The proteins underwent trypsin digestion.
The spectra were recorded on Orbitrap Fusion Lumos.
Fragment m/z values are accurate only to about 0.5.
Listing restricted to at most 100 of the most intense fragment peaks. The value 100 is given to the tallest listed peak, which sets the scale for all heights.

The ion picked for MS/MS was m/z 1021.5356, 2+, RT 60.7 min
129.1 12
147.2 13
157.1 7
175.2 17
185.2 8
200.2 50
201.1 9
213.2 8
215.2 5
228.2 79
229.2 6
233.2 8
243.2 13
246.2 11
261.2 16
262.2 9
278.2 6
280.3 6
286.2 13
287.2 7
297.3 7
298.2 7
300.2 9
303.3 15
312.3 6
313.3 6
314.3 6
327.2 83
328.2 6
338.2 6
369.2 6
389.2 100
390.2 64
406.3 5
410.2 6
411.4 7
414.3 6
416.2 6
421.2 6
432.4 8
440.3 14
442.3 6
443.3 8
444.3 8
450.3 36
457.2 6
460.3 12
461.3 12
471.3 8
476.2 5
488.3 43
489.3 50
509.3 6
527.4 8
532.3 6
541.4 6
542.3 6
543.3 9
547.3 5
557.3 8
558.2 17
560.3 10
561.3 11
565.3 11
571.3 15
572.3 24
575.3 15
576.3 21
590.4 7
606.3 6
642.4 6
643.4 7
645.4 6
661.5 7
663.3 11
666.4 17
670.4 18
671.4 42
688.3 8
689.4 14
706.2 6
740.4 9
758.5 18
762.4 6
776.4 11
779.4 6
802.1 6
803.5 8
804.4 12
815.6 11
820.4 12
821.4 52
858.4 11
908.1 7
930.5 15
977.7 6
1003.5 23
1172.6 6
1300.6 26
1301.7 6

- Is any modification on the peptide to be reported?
  None to report.

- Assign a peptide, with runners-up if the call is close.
  * NIVISSQPGTDDRVQWVK - 0.99

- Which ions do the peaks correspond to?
  y(1)-H2O 129.1, y(1) 147.2, a(2) 200.2, b(2) or y(2)-H2O 228.2, y(2) 246.2, b(3) 327.2, y(3)-H2O 414.3, y(3) 432.4, b(4) 440.3, b(5)-H2O 509.3, b(5) 527.4, y(4)-H2O 542.3, y(4)-NH3 543.3, y(4) 560.3, y(13)++ 758.5, y(6) 815.6, b(8)-H2O 821.4, y(15)++ 858.4, y(16)++ 908.1, y(7) 930.5, y(11) 1300.6, y(11) iso1 1301.7

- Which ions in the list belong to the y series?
  y1, y2, y3, y4, y6, y7, y11, y13, y15 and y16.

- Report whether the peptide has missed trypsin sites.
  The count is 1, after R13.